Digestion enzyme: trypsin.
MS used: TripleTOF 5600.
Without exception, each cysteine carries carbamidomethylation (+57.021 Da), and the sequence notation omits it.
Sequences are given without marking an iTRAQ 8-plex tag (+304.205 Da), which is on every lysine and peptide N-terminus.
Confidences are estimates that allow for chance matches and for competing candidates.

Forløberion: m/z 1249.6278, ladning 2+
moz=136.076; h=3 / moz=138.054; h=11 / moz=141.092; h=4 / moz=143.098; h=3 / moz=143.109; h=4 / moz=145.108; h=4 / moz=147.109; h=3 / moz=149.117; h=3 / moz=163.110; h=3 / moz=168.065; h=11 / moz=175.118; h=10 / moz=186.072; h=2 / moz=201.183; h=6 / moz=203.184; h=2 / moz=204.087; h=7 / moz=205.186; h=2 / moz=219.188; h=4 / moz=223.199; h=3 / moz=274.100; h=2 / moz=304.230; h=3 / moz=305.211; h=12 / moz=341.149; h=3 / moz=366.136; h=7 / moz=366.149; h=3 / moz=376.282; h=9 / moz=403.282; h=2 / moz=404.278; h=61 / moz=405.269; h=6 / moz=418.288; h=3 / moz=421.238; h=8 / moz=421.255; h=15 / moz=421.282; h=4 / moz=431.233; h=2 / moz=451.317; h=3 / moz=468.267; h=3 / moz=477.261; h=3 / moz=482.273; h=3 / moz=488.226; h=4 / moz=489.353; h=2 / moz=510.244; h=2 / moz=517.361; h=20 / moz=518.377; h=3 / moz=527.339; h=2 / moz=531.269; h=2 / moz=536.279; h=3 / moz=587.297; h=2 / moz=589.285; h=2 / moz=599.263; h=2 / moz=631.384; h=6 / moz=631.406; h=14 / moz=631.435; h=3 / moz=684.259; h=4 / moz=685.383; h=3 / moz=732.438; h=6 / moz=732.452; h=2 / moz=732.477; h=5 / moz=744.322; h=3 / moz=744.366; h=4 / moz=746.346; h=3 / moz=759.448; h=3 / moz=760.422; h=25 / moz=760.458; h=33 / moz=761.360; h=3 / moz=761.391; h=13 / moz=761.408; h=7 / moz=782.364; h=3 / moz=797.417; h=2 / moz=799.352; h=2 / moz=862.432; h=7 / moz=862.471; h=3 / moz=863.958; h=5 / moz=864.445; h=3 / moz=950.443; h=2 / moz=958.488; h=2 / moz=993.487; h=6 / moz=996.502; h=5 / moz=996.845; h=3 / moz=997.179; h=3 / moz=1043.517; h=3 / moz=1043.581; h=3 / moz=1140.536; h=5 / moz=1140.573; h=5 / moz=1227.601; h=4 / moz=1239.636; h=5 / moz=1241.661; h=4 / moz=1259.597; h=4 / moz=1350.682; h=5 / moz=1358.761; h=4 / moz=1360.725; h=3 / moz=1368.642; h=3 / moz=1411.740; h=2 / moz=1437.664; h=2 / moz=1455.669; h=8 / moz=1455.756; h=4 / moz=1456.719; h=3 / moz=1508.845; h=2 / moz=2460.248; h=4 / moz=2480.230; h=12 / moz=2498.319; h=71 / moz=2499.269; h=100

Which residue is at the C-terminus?
R = arginine.

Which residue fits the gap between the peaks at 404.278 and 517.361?
A gap of 113.083 fits leucine or isoleucine (L/I), residue mass 113.084.

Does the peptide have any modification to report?
No, there is none to report.

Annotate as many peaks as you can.
175.12 -> y1 +R; 421.26 -> y3 +FV; 536.28 -> y4 +D; 761.39 -> y6 +PQ; 862.43 -> y7 +T; 993.49 -> y8 +M; 1140.54 -> y9 +F; 1239.64 -> y10 +V; 1368.64 -> y11 +E; 1455.67 -> y12 +S; 404.28 -> b1 +V; 517.36 -> b2 +I; 631.41 -> b3 +N; 760.46 -> b4 +E; 1043.58 -> b7 +PGE; 744.37 -> y6-17; 1437.66 -> y12-18; 376.28 -> a1; 732.45 -> a4; 274.10 -> internal GES; 599.26 -> internal PGESEV; 305.21 -> intact tag

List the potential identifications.
VINEPGESEVFMTPQDFVR
ID confidence: near certain, 99%
Other possibilities: nothing close